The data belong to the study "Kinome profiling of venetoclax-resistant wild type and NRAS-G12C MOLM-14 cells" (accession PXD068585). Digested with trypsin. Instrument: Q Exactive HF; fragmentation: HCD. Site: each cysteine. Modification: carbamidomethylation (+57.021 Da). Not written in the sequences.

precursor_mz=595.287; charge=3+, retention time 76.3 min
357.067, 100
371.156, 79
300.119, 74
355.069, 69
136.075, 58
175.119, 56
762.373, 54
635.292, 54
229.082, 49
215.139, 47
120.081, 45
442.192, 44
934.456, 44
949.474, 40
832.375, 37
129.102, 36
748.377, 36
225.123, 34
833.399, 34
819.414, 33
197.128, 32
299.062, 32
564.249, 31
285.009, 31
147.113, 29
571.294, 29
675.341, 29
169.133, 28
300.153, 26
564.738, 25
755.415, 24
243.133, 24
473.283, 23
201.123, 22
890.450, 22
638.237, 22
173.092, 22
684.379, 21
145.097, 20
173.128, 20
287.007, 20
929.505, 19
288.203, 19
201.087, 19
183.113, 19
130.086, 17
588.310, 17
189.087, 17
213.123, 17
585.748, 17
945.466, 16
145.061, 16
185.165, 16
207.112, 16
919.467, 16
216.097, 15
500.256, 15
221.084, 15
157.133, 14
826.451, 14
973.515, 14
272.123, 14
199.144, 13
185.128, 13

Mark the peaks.
175.119 [y1]; 473.283 [y4]; 588.310 [y5]; 675.341 [y6]; 762.373 [y7]; 934.456 [y9]; 145.061 [b2]; 638.237 [b6]; 832.375 [b8-H2O]; 136.075 [imm Y]

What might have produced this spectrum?
SGDSQYIVTASSDNLAR
Estimated confidence: 0.99
Also possible: n/a

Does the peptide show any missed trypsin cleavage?
Zero missed sites.

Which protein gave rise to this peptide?
Target of rapamycin complex subunit LST8 (MLST8, Q9BVC4), residues 279 to 295.

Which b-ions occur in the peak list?
b2 and b6.

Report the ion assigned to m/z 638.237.
That's b6 at m/z 638.237, in other words the first 6 residues (SGDSQY), charge 1+.